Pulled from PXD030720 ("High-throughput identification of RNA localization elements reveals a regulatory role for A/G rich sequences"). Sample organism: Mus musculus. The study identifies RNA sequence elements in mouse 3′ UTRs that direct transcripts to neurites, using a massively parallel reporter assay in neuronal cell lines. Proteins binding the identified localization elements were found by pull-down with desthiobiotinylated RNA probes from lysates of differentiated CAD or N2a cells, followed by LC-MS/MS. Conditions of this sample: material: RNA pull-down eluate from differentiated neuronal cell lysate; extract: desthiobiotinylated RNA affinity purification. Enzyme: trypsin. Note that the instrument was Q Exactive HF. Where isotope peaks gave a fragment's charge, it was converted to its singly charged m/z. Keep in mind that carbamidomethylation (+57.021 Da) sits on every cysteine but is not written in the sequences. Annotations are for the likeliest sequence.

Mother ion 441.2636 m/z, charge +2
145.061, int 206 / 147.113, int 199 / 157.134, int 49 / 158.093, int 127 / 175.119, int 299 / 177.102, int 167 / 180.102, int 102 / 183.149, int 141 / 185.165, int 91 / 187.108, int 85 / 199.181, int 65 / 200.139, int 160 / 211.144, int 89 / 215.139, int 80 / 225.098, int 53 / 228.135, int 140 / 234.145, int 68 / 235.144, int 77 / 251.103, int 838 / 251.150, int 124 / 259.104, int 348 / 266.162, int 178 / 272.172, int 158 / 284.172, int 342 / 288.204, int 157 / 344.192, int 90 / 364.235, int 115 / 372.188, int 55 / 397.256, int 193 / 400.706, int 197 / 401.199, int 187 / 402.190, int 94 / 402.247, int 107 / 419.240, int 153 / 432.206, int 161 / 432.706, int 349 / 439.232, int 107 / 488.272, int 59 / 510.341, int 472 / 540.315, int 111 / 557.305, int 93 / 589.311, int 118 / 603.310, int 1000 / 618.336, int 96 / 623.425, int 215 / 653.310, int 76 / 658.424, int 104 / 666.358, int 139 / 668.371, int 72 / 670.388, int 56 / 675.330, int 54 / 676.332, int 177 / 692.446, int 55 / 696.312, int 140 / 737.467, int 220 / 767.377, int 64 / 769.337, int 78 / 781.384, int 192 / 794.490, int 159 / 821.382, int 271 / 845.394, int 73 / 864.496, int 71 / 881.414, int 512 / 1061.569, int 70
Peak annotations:
- 147.113: y1
- 284.172: y2
- 397.256: y3
- 510.341: y4
- 623.425: y5
- 737.467: y6
- 794.490: y7
- 145.061: b2
- 259.104: b3
- 372.188: b4
- 266.162: y2-H2O
- 344.192: a4
- 364.235: LLH internal
Peptide candidates: {"SGNILLHK": "99%"}
Modified residues: none
Formula: C39H68N12O11
Mass error: -0.5 ppm
Explained intensity: 26%
Backbone bonds with an ion: 7 of 7
Residues the ladder does not order: none